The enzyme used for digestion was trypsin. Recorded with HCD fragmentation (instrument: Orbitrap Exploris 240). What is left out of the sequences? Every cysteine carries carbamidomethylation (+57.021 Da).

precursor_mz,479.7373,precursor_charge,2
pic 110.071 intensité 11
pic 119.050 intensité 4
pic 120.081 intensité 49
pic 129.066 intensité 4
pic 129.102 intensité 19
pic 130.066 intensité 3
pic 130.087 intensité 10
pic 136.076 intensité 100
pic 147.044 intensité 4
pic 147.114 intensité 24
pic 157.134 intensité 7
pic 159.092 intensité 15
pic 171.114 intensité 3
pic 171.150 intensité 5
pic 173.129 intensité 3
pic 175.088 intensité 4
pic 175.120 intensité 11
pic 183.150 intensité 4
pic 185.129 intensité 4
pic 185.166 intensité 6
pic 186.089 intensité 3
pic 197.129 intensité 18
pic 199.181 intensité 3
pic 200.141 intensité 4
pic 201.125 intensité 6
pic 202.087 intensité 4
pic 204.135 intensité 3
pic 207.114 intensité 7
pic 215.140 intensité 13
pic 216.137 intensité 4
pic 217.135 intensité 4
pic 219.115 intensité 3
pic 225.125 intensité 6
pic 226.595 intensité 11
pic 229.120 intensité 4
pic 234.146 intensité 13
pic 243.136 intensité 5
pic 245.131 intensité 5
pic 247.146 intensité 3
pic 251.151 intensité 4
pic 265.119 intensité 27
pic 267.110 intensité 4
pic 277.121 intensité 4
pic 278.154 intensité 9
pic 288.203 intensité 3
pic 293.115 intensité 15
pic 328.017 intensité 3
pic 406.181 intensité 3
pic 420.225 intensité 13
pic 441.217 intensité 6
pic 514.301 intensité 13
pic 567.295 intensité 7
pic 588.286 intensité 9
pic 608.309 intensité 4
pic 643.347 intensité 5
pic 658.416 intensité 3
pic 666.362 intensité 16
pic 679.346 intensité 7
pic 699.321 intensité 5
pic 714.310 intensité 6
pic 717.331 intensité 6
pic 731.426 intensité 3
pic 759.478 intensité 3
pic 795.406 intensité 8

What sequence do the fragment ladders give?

The neutral mass is 957.460 Da for the 2+ precursor at m/z 479.7373.

Here is the y series, read from the C-terminus and starting from water plus a proton (19.018):
y1 147.114: +128.096 = K
y2 234.146: +87.032 = S
y3 420.225: +186.079 = W
y4 567.295: +147.070 = F
y5 666.362: +99.067 = V
y6 795.406: +129.044 = E
Step from the final y ion to the whole peptide (MH+): 163.06 = Y

The matching sequence is YEVFWSK, which has a calculated mass of 957.460 Da.

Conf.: firm, 99%
Peak labels: y1 at 147.11 | y2 at 234.15 | y3 at 420.23 | y4 at 567.30 | y5 at 666.36 | y6 at 795.41 | b2 at 293.12 | y1-H2O at 129.10 | y1-NH3 at 130.09 | y2-H2O at 216.14 | a2 at 265.12 | internal EV-CO at 201.13 | internal EV at 229.12 | internal VF at 247.15 | imm F at 120.08 | imm Y at 136.08 | imm W at 159.09